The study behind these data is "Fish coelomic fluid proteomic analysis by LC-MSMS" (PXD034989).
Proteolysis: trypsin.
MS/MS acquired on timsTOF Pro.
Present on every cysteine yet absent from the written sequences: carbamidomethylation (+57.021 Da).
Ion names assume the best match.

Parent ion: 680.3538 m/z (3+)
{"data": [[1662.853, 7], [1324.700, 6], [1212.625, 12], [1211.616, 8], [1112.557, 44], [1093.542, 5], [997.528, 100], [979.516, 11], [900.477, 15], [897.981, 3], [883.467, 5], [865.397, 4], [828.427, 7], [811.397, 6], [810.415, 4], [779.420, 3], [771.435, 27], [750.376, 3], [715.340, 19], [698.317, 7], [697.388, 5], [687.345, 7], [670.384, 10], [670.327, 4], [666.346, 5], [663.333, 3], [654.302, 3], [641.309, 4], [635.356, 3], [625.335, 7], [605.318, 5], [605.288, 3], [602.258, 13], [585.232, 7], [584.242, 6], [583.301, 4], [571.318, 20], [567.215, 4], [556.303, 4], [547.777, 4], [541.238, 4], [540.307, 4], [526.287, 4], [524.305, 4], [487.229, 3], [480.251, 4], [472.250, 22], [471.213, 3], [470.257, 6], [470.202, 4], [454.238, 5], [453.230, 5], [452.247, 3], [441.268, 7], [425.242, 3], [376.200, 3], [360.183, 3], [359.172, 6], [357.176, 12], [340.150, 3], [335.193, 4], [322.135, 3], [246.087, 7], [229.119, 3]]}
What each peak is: 335.193 [y3 +STK]; 472.250 [y4 +H]; 571.318 [y5 +V]; 670.384 [y6 +V]; 771.435 [y7 +T]; 900.477 [y8 +E]; 997.528 [y9 +P]; 1112.557 [y10 +D]; 1211.616 [y11 +V]; 1324.700 [y12 +L]; 246.087 [b2 +MN]; 359.172 [b3 +L]; 487.229 [b4 +Q]; 602.258 [b5 +D]; 715.340 [b6 +L]; 828.427 [b7 +L]; 454.238 [y4-H2O]; 979.516 [y9-H2O]; 547.777 [y10-H2O(2+)]; 1662.853 [y15-H2O]; 470.202 [b4-NH3]; 584.242 [b5-H2O]; 585.232 [b5-NH3]; 698.317 [b6-NH3]; 810.415 [b7-H2O]; 811.397 [b7-NH3]; 687.345 [a6]; 229.119 [int(DL)]; 357.176 [int(LQD)]; 441.268 [int(DLLV)]; 470.257 [int(LQDL)]; 526.287 [int(PETVV)]
Assignment: MNLQDLLVDPETVVHSTK (secure, 99%)
Modified residues: none
Explained intensity: 76%
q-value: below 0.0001
Protein match: B30.2/SPRY domain-containing protein (GSONMT00061512001, A0A060WJB1)
Residues: 198-215
Order not shown by the fragments: M1-N2, S16-K18